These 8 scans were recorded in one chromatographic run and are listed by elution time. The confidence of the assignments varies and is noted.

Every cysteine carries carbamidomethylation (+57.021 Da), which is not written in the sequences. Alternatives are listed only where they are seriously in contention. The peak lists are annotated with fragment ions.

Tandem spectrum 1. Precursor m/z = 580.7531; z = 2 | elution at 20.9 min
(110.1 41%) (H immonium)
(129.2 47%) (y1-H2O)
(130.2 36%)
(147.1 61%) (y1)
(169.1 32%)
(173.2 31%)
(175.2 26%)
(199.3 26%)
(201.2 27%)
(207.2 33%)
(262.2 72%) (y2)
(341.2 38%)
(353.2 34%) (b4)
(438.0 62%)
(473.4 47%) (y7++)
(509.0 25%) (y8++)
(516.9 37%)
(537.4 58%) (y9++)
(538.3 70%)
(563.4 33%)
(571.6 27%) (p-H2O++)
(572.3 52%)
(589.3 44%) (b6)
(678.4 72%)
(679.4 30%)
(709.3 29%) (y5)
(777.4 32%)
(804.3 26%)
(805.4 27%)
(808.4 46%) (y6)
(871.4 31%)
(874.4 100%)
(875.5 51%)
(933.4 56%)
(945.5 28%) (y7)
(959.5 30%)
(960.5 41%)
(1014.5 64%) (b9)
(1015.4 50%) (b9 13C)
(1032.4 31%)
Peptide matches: {"SGAHVDFYDK with a sodium ion in place of a proton (+21.982 Da); the site is not settled": "90%"}

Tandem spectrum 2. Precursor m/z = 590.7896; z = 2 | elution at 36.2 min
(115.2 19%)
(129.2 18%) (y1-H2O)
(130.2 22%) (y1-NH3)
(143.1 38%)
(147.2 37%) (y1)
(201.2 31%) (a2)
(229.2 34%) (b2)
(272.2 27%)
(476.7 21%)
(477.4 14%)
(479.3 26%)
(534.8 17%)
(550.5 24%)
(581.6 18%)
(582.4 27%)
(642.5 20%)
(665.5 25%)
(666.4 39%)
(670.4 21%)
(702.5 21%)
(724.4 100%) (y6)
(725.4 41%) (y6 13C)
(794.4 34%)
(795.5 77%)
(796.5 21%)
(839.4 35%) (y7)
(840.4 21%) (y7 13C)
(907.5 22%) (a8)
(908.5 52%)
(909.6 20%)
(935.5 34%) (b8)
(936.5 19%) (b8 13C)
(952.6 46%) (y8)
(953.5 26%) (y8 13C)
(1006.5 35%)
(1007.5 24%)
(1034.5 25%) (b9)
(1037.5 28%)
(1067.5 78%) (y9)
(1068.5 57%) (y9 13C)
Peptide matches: {"IDIDPEETVK plus a sodium ion in place of a proton (+21.982 Da), site not determined": "90%"}

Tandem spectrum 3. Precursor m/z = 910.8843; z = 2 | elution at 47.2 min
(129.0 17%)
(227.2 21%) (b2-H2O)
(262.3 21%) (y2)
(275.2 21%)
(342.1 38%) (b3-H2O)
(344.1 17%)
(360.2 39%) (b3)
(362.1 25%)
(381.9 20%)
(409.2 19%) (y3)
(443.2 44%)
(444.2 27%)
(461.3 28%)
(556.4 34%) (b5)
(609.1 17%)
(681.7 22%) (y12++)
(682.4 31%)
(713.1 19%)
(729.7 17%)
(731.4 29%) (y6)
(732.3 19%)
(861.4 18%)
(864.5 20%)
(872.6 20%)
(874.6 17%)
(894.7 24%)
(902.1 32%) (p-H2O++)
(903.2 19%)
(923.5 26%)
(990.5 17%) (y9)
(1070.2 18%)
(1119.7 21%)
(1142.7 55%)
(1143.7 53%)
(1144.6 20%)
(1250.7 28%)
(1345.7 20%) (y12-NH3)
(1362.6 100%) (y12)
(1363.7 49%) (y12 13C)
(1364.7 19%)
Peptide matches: {"EDDVPQFTSAGENFDK and a sodium ion in place of a proton (+21.982 Da), position not fixed by the fragments": "40%"}

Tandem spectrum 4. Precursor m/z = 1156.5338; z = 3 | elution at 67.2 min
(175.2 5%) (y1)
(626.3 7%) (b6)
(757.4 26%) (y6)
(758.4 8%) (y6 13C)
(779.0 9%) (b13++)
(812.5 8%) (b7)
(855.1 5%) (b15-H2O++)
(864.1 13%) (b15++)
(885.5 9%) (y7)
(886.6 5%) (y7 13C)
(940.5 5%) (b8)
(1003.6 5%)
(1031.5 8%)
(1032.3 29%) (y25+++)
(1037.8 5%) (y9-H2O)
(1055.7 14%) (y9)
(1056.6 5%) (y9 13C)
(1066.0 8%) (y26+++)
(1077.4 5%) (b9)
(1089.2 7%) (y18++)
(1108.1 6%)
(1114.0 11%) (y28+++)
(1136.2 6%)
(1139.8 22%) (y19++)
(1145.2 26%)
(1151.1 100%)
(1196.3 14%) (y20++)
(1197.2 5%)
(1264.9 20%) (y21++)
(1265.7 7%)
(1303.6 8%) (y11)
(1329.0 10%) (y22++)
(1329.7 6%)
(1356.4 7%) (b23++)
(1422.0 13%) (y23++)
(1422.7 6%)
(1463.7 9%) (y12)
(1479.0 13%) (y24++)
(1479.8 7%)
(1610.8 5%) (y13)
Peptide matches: {"EGSTHNWQHITDQIGMFCFTGLKPEQVER with a sodium ion in place of a proton (+21.982 Da) (unlocalised)": "90%"}

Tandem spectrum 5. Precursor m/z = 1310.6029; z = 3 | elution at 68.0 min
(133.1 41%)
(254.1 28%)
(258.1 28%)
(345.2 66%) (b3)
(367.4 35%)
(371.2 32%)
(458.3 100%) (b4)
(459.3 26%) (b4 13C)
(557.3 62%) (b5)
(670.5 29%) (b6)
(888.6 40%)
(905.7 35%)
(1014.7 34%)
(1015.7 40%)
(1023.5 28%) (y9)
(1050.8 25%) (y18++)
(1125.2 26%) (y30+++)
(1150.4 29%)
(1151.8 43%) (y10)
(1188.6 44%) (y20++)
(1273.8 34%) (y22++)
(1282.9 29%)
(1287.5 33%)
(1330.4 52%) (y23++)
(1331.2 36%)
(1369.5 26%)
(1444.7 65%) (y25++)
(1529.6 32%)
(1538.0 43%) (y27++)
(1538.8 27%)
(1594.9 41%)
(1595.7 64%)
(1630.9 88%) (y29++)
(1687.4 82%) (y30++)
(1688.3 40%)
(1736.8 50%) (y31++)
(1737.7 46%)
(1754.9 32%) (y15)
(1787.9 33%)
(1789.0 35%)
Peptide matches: {"SPCIVLADADLDNAVEFAHHGVFYHQGQ(deam)CCIAASR": "65%", "SPCIVLADADLDNAVEFAHHGVFYHQ(deam)GQCCIAASR": "5%"}
These differ only in where the modification sits.

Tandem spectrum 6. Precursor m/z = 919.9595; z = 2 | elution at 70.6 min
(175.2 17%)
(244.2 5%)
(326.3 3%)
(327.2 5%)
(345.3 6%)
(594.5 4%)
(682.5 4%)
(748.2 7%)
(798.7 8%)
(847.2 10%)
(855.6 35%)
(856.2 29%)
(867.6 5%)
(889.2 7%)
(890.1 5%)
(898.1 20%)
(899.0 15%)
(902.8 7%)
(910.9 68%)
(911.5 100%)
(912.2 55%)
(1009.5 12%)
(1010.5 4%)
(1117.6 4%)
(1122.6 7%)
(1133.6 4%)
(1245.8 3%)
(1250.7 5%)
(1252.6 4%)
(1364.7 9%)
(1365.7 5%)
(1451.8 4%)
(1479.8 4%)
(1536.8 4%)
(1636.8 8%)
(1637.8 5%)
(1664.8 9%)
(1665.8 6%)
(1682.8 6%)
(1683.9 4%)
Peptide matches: no confident match

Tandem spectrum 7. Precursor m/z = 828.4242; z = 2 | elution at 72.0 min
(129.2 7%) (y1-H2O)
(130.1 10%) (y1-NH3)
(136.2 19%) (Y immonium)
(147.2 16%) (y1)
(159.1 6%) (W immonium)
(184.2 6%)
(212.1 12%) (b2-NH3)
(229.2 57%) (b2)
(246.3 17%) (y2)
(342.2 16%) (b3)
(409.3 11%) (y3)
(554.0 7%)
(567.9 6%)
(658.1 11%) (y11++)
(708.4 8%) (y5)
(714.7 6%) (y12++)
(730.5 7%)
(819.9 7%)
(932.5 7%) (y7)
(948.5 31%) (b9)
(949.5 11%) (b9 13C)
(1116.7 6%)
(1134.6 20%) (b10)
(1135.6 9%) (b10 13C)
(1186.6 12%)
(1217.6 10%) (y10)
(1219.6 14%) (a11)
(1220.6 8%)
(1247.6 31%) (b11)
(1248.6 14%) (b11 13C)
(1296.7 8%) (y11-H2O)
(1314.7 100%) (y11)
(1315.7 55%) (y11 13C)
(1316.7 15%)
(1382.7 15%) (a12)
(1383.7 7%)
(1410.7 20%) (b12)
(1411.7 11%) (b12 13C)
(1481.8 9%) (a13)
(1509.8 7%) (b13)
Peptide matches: {"NNLPTAISDWLYVK, carrying a sodium ion in place of a proton (+21.982 Da) at an undetermined site": "90%"}

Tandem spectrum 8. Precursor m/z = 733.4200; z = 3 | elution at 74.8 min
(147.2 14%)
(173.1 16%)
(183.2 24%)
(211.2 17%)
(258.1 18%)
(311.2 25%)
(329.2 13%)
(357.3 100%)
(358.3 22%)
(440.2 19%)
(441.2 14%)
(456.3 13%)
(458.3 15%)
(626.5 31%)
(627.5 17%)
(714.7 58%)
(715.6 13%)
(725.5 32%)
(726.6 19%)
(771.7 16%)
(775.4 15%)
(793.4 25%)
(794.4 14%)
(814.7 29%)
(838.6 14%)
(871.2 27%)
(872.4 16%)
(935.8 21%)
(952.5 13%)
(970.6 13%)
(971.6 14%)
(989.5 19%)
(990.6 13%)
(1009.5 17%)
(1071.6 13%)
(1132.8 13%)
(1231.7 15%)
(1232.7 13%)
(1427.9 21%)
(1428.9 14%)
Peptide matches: not identified

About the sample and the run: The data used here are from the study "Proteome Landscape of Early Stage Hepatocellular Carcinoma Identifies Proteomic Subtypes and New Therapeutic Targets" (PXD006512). Taxon: Homo sapiens. Protease used: trypsin. Note that the data were acquired on Orbitrap Fusion with HCD fragmentation. The fragment scans are low resolution (about ±0.5 m/z).